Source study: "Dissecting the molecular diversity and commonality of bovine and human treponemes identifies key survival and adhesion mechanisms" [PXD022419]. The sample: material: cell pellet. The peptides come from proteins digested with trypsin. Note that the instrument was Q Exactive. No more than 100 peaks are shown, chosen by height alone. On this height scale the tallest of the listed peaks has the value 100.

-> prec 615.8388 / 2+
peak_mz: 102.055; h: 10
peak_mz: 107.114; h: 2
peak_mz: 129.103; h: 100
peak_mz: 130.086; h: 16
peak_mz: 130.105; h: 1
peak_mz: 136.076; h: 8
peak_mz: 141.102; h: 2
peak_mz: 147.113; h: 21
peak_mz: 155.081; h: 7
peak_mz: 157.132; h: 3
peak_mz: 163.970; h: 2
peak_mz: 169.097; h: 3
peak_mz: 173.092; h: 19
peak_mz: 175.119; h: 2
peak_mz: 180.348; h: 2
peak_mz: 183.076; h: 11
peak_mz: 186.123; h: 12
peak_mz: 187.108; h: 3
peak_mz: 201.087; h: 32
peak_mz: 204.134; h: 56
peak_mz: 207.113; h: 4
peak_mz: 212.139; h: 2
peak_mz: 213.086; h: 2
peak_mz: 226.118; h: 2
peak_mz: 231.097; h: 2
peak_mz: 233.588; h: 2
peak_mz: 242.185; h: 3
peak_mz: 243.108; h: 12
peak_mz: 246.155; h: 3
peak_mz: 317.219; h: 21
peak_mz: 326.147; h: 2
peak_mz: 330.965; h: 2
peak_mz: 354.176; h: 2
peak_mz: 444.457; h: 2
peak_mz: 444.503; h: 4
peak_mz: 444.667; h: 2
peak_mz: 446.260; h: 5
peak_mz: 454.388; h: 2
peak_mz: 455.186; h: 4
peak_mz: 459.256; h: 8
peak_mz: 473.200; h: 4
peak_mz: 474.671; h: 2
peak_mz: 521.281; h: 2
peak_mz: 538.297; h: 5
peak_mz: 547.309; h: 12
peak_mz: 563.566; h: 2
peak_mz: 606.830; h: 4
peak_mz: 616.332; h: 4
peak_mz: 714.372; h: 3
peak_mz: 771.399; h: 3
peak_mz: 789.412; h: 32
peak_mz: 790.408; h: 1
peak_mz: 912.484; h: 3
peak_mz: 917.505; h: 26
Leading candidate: EAIKNQTELGK, confident
Elemental formula: C52H91N15O19; Matched intensity: 84%; Cleavages seen: 8 of 10; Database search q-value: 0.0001; Source protein: Adenylate kinase (adk, A0A0B7GTS1); Protein positions: 37-47; Order not fixed by the main ion series: E1-A2, N5-Q6
What each peak is:
102.055 → a1
129.103 → y1-H2O
130.086 → y1-NH3
130.105 → y1-H2O 13C
147.113 → y1
173.092 → a2
183.076 → b2-H2O
186.123 → y2-H2O
187.108 → y2-NH3
201.087 → b2
204.134 → y2
213.086 → internal TE-H2O
231.097 → internal TE
242.185 → internal IK
243.108 → internal NQ
317.219 → y3
446.260 → y4
459.256 → y8(2+)
473.200 → internal NQTE
538.297 → b5-H2O
547.309 → y5
606.830 → precursor-H2O(2+)
771.399 → y7-H2O
789.412 → y7
917.505 → y8